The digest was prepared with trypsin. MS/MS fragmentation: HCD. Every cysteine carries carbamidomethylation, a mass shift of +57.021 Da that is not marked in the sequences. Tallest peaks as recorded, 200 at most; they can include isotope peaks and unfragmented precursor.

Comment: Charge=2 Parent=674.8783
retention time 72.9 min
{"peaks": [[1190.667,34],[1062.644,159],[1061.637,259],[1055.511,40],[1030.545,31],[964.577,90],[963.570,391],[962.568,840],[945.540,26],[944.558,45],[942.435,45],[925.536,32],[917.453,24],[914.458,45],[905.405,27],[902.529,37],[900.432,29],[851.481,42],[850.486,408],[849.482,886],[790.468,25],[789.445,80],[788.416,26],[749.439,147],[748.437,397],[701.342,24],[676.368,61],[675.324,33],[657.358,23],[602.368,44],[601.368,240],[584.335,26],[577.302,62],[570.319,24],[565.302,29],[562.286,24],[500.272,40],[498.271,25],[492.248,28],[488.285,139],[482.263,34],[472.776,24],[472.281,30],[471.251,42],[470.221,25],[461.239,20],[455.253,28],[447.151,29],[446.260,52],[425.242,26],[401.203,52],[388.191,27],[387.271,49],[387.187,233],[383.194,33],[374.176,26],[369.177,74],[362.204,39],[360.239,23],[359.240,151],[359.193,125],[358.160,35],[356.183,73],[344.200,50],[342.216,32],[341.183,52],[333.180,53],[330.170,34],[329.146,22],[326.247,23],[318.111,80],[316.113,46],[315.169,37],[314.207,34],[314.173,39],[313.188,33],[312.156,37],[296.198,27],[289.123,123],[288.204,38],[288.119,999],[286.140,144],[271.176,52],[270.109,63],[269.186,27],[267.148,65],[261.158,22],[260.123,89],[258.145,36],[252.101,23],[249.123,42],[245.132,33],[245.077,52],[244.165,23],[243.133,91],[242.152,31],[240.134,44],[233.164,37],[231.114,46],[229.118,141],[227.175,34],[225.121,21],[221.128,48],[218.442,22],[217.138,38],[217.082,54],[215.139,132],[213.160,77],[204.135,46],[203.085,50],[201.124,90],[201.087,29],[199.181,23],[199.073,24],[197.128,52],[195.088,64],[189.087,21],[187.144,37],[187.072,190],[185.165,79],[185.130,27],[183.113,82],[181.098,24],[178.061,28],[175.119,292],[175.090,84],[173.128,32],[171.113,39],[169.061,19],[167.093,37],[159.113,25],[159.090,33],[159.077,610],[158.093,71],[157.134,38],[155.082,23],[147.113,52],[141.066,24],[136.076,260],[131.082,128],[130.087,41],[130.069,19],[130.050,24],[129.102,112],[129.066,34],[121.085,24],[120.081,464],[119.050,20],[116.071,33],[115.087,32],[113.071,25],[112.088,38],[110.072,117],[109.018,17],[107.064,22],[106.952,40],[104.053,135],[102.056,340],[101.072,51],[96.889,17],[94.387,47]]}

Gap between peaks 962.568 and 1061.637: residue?
The residue mass of valine (V) is 99.068, which matches the gap of 99.069.

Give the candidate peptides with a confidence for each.
- TGEVLTFIEAIR 99%

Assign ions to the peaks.
Imm-E at 102.056 | Imm-R-NH3 at 112.088 | Imm-F at 120.081 | Imm-F isotope at 121.085 | a2 at 131.082 | b2-H2O at 141.066 | int. AI-CO at 157.134 | y1-NH3 at 158.093 | b2 at 159.077 | int. GE-H2O at 169.061 | y1 at 175.119 | int. AI at 185.130 | int. VL-CO at 185.165 | int. GE at 187.072 | int. LT-CO at 187.144 | int. LT-H2O at 197.128 | int. EA at 201.087 | int. EV-CO at 201.124 | int. VL at 213.160 | int. LT at 215.139 | int. TF-CO at 221.128 | int. EV at 229.118 | int. TF-H2O at 231.114 | int. FI-CO at 233.164 | int. IE at 243.133 | int. TF at 249.123 | a3 at 260.123 | int. FI at 261.158 | b3-H2O at 270.109 | y2-NH3 at 271.176 | int. GEV at 286.140 | b3 at 288.119 | y2 at 288.204 | b3 isotope at 289.123 | int. VLT-H2O at 296.198 | int. IEA at 314.173 | int. VLT at 314.207 | y3-NH3 at 342.216 | a4 at 359.193 | y3 at 359.240 | b4-H2O at 369.177 | b4 at 387.187 | b4 isotope at 388.191 | y7 2+ at 425.242 | int. FIEA at 461.239 | b5-H2O at 482.263 | y4 at 488.285 | b5 at 500.272 | y5 at 601.368 | y5 isotope at 602.368 | y6 at 748.437 | y6 isotope at 749.439 | y7 at 849.482 | y7 isotope at 850.486 | y8-H2O at 944.558 | y8-NH3 at 945.540 | y8 at 962.568 | y8 isotope at 963.570 | y8 2nd isotope at 964.577 | y9 at 1061.637 | y9 isotope at 1062.644

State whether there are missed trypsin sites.
Count: 0.